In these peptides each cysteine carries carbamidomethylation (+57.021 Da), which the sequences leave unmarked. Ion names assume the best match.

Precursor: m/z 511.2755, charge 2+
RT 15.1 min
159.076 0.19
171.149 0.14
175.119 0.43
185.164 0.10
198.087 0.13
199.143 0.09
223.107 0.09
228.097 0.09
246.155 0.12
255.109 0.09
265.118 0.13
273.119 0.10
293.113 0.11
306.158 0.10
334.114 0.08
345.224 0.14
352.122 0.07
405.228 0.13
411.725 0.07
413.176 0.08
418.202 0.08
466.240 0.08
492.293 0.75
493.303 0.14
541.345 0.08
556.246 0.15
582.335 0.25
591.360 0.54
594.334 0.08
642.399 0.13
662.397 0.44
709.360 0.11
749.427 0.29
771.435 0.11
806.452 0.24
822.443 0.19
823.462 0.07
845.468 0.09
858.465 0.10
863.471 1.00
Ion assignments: 175.119 is y1 +R, 246.155 is y2 +A, 345.224 is y3 +V, 492.293 is y4 +F, 591.360 is y5 +V, 662.397 is y6 +A, 749.427 is y7 +S, 806.452 is y8 +G, 863.471 is y9 +G, 159.076 is b2 +GT, 273.119 is b4 +GG, 845.468 is y9-18, 198.087 is b3-18, 255.109 is b4-18, 413.176 is b6-18
Sequence: GTGGSAVFVAR - near certain, 99%
Mods: none; Molecular formula: C44H72N14O14; Calculated mass: 1020.5352 Da; Explained intensity: 63%; Cleavages seen: 9 of 10; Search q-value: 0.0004; Neutral mass: 1020.536 Da; Stretches of unproven order: G1-T2

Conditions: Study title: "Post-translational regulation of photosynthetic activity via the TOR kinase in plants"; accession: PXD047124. Sample organism: Nicotiana benthamiana. Recorded for this sample: material: leaf; treatment: AZD-8055 (TOR inhibitor); dose: 10 µM. Proteolysis: trypsin. MS instrument: Q Exactive | fragmentation: HCD.